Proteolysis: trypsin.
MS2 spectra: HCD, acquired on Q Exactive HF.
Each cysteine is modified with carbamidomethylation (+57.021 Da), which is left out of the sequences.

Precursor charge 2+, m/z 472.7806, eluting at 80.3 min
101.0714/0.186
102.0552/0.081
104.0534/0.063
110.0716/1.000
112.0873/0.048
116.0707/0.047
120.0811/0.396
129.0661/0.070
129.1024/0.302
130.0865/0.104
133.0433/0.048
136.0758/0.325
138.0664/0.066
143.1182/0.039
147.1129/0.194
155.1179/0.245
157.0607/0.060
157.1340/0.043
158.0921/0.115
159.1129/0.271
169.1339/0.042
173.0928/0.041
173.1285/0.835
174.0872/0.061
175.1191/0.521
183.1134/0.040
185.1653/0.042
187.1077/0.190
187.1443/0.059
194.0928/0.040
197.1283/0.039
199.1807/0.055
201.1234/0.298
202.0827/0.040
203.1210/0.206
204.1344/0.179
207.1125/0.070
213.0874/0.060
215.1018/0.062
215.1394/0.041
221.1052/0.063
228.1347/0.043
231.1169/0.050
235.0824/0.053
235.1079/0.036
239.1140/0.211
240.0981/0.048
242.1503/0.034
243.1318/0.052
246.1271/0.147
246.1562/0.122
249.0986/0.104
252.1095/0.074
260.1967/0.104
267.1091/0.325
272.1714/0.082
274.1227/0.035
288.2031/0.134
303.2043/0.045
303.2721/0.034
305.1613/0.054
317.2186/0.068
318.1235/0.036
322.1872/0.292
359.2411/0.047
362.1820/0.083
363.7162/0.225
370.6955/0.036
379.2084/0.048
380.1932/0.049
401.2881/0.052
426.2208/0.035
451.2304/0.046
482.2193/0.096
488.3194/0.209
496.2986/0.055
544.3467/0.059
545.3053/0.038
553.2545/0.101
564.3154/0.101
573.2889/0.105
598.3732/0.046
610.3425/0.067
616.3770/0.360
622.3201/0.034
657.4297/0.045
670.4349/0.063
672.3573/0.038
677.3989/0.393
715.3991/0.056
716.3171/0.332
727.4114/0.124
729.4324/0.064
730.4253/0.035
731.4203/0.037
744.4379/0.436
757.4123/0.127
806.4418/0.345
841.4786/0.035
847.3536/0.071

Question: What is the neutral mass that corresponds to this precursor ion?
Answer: Take the m/z, subtract 1.00728, multiply what remains by 2, and you get 943.547 Da.

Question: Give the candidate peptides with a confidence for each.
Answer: SLQQSLLR
Probability correct: 99%
Alternative assignments: none

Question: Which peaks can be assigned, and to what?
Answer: imm Q at 101.07, imm R-NH3 at 112.09, y(1)-NH3 at 158.09, a(2) at 173.13, y(1) at 175.12, b(2)-H2O at 183.11, b(2) at 201.12, y(2) at 288.20, y(6)-H2O(2+) at 363.72, y(3) at 401.29, y(4) at 488.32, y(5)-H2O at 598.37, y(5) at 616.38, y(6)-NH3 at 727.41, y(6) at 744.44
Likely co-fragmented peptide: VMYAFCR, charge 2, m/z 473.72; its peaks: b(2) at 231.12, y(3) at 482.22, y(4) at 553.25, y(5) at 716.32, y(6) at 847.35